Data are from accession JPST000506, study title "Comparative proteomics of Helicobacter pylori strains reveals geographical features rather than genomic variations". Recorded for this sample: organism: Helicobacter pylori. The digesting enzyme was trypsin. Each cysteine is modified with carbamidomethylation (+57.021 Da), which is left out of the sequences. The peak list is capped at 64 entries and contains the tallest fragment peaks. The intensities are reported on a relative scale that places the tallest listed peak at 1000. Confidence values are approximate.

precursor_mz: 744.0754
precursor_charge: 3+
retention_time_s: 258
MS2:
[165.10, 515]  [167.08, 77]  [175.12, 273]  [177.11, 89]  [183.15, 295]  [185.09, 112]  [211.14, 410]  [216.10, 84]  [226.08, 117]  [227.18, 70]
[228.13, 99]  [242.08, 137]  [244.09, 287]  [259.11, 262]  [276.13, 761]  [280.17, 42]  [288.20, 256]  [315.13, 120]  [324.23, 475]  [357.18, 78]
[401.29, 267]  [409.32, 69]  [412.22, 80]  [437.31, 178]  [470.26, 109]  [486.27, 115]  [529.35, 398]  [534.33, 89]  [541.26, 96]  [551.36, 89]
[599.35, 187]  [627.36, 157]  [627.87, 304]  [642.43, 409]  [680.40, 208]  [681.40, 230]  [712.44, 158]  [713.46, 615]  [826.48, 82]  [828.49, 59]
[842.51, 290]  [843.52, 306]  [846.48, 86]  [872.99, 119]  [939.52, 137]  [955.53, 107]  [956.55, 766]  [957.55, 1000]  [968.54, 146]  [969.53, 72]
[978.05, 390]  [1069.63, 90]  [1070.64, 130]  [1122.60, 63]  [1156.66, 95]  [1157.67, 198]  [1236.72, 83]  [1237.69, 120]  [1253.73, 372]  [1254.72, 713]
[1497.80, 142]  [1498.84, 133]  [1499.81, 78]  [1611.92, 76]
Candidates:
- FQPILLNEPSINEALQILR with a sodium ion in place of a proton (+21.982 Da) (unlocalised) [fairly confident, 90%]
Source protein: Chaperone protein ClpB (clpB, P71404)
Species: Helicobacter pylori
Ion assignments:
y8 956.55
b2 276.13
y6 713.46
int PIL 324.23
int PI 211.14
y5 642.43
y4 529.35
y17++ 978.05
y11 1253.73
y7 isotope 843.52
int PI-CO 183.15
y7 842.51
int NE 244.09
y1 175.12
y3 401.29
b2-NH3 259.11
y2 288.20
b5 599.35
int PILL 437.31
b6 712.44
y11++ 627.36
y8-NH3 939.52
int NEA 315.13
y15++ 872.99
int NE-H2O 226.08
b4 486.27
int PS 185.09
y8-NH3++ 470.26
int LN 228.13
int PSINE 541.26
y10 1156.66
y9 1069.63
int PILLN 551.36
int NE-CO 216.10
y11-NH3 1236.72
b7 826.48
int PSIN 412.22
int INE 357.18
int PS-H2O 167.08
y17-NH3++ 969.53
int IL 227.18